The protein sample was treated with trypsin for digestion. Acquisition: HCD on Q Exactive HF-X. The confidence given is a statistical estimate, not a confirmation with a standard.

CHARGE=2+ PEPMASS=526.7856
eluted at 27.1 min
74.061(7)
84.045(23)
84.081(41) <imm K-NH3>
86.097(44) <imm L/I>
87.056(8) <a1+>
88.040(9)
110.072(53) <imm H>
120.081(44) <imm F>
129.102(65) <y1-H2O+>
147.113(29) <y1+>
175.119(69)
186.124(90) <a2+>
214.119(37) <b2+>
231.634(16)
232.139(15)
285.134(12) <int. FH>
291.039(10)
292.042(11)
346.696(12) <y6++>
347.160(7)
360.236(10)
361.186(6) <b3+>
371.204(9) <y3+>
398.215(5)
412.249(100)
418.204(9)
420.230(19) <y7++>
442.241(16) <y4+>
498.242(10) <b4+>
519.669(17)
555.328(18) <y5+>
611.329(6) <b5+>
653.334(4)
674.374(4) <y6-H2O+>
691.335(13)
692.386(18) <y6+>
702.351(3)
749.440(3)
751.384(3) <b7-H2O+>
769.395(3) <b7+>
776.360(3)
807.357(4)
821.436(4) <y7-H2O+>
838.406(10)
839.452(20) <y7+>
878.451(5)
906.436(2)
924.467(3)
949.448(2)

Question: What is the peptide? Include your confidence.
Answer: NVFHIASHK
Probability: 0.99

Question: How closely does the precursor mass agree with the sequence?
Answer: Since the calculated m/z is 526.7854, the error works out to +0.3 ppm.

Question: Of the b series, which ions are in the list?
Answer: b2, b3, b4, b5 and b7.

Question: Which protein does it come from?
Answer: Ribosomal biogenesis factor (Rbis, Q0VG62), residues 13 to 21.

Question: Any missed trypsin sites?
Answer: No, none.